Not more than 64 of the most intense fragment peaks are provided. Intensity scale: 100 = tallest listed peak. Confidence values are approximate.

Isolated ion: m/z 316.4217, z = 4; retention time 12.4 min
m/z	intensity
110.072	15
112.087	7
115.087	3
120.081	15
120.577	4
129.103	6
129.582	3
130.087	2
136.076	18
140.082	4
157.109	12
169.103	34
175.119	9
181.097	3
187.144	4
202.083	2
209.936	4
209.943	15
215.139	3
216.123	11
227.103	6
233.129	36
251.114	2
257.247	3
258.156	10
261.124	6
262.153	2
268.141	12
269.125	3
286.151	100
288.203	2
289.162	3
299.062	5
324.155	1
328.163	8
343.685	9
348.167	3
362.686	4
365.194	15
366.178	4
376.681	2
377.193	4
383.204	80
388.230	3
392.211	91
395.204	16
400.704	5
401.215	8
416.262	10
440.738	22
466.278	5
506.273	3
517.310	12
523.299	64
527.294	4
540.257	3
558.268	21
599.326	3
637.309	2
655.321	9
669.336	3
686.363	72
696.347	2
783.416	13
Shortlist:
1. REPPPYGYRK: firm, 99%
Elemental formula: C58H87N17O15 | Theoretical neutral mass: 1261.6568 Da | Explained intensity: 70% | Cleavages seen: 6 of 9 | Protein's organism: Homo sapiens | Residues the ladder does not order: R1-E2, Y8-K10
Ion assignments: 466.278: y3, 523.299: y4, 262.153: y4^2+, 686.363: y5, 343.685: y5^2+, 783.416: y6, 392.211: y6^2+, 440.738: y7^2+, 286.151: b2, 383.204: b3, 289.162: b5^2+, 129.103: y1-H2O, 130.087: y1-NH3, 506.273: y4-NH3, 669.336: y5-NH3, 268.141: b2-H2O, 269.125: b2-NH3, 365.194: b3-H2O, 366.178: b3-NH3, 258.156: a2, 227.103: internal-EP, 233.129: internal-PY-CO, 261.124: internal-PY, 324.155: internal-EPP, 377.193: internal-GYR, 540.257: internal-YGYR, 637.309: internal-PYGYR, 112.087: R-NH3 immonium, 136.076: Y immonium

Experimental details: Sampled organism(s): Homo sapiens. Experimental condition: strain: U2OS; material: cells; method: Q Exactive HF; fraction: F4. Protein digestion was performed with trypsin. Fragmentation was done with HCD.